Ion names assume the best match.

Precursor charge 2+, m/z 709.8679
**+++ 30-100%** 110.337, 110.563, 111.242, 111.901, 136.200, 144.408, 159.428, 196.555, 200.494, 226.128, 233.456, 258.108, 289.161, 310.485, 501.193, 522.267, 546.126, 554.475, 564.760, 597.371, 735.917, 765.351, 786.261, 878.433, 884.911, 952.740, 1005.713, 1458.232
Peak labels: 522.267 is y4, 765.351 is y6 +NE, 878.433 is y7 +L
Best candidate: ALQEVLNEPSYR 45%; else AIQEVLNEPSYR 45%
The I/L forms fit the peaks equally well.

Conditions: Sample species: Sparus aurata. enzyme=trypsin. Recorded on Q Exactive.